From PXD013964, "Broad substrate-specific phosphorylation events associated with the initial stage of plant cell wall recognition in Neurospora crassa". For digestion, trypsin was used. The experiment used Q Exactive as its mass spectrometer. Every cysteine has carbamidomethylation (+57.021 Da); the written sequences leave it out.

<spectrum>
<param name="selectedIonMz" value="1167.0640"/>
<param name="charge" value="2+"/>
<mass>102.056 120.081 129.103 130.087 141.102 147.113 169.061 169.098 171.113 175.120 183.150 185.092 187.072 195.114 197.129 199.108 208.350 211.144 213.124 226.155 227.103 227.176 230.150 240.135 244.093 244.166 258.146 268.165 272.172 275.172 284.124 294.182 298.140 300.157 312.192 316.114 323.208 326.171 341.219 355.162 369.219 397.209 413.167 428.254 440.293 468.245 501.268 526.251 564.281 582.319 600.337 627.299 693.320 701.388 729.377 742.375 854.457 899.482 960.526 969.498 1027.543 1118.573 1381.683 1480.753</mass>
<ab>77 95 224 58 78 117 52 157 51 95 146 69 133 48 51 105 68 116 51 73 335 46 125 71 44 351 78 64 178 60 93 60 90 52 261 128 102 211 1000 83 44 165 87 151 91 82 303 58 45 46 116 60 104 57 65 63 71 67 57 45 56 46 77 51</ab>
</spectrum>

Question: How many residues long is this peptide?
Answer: 22 residues long.

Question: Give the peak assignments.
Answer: 147.113 (y1) | 244.166 (y2) | 341.219 (y3) | 428.254 (y4) | 600.337 (y6) | 729.377 (y7) | 899.482 (y9) | 1027.543 (y10) | 187.072 (b2) | 316.114 (b3) | 413.167 (b4) | 526.251 (b5) | 627.299 (b6) | 854.457 (b8) | 969.498 (b9) | 129.103 (y1-H2O) | 130.087 (y1-NH3) | 226.155 (y2-H2O) | 323.208 (y3-H2O) | 1480.753 (y15-H3PO4) | 960.526 (y19-H3PO4(2+)) | 169.061 (b2-H2O) | 102.056 (a1) | 171.113 (internal-AV) | 183.150 (internal-PL-CO) | 185.092 (internal-SP) | 195.114 (internal-PP) | 199.108 (internal-EP-CO) | 211.144 (internal-PL) | 227.103 (internal-EP) | 230.150 (internal-TK) | 284.124 (internal-GEP) | 294.182 (internal-PLT-H2O) | 300.157 (internal-GLE) | 312.192 (internal-PLT) | 397.209 (internal-GEPL)

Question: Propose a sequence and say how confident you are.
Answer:
1. [Acetyl]-SGEPLTKVDS[Phospho]AVQGLEATSPPK (99%)

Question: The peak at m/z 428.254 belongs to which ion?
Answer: m/z 428.254, ion y4, the last 4 residues (SPPK), charge 1+.

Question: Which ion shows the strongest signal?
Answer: The peak at m/z 341.219 is assigned to y3, which represents the last 3 residues (PPK), charge 1+.

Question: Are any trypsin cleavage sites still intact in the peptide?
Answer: 1; cleavage was missed after K7.